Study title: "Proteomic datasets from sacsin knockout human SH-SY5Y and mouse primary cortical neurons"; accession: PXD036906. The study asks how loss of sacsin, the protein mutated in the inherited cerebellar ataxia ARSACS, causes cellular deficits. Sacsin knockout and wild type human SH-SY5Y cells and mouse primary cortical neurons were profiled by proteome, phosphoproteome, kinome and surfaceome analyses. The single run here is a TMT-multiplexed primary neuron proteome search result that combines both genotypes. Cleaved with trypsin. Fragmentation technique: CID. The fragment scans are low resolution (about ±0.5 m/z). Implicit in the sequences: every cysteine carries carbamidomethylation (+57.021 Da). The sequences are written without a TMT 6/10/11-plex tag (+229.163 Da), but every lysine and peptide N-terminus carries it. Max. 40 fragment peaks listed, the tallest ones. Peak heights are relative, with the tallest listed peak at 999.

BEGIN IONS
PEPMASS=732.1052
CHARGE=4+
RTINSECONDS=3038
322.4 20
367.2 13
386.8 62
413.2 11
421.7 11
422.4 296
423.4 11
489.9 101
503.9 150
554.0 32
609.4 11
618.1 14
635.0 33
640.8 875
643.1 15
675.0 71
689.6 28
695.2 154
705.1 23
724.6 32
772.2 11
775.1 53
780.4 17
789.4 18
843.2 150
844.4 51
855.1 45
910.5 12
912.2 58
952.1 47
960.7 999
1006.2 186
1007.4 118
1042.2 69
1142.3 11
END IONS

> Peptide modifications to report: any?
None.

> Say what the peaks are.
y(9)^2 (554.0); y(11)^2 +LE (675.0); y(12)^2 +V (724.6); y(13)^2 +T (775.1); y(14)^2 +C (855.1); y(15)^2 +N (912.2); y(16)^2 +P (960.7); y(16)^3 (640.8); y(17)^2 +Y (1042.2); y(17)^3 (695.2); b(1) +H (367.2); b(3)^2 +FE (322.4); b(4)^2 +E (386.8); b(5) +A (843.2); b(5)^2 (422.4); b(6) +Y (1006.2); b(6)^2 (503.9); b(5) 13C (844.4); b(6) 13C (1007.4)

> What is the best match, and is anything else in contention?
HFEEAYPNCTVLEARPCYNVAR
Chance of being right: 99%
Not ruled out: none found

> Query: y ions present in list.
y9, y11, y12, y13, y14, y15, y16 and y17.

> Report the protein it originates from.
Mechanosensitive cation channel TMEM63B (Tmem63b, Q3TWI9), residues 259 to 280.